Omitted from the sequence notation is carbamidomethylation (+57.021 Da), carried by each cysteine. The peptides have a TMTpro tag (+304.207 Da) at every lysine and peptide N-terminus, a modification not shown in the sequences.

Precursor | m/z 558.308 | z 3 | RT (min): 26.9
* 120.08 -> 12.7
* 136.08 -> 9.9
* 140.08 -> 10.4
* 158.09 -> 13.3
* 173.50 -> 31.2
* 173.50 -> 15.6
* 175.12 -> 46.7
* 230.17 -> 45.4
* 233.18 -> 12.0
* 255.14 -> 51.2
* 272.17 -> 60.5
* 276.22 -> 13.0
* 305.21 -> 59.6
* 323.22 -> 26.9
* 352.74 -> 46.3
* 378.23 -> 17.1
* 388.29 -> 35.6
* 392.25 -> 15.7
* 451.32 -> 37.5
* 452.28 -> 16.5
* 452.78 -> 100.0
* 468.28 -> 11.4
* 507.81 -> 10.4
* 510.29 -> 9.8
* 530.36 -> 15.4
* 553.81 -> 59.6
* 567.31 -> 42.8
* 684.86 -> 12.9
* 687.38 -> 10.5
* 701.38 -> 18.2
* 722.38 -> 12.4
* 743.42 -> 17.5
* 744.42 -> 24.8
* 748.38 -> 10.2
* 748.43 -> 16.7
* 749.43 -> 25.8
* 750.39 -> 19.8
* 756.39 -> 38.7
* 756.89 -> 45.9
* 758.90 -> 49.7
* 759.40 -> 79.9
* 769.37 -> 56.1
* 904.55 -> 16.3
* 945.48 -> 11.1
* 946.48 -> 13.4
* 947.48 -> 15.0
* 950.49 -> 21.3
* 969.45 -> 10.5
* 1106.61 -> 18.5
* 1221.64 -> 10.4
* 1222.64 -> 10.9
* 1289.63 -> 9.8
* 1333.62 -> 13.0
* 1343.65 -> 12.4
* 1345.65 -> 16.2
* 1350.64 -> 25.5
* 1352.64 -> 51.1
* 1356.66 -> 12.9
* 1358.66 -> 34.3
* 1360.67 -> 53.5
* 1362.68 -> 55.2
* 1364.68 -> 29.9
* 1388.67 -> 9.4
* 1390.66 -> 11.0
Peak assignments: y1 175.12, y2 272.17, y3²⁺ 352.74, y5 904.55, y5²⁺ 452.78, y6²⁺ 510.29, y7 1106.61, y7²⁺ 553.81, y8 1221.64, b1 452.28, b2 567.31, b4 769.37, b6 969.45, b7²⁺ 701.38, y1-NH3 158.09, y2-NH3 255.14, immonium F 120.08, whole tag 305.21, y8 13C 1222.64
Best hit: FDSDAEKPR
Reliability: 99%
Modified residues: only the fixed ones | Formula: C61[13C]14H119N15[15N]4O23 | Calculated monoisotopic mass: 1671.9077 Da | Explained intensity: 38% | Bonds covered: 7 of 8 | Neutral mass: 1671.902 Da | Order not shown by the fragments: A5-E6

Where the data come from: Source species: Rattus norvegicus. Sample details: material: whole brain. For digestion, trypsin was used. Instrument: Orbitrap Fusion; fragmentation: HCD.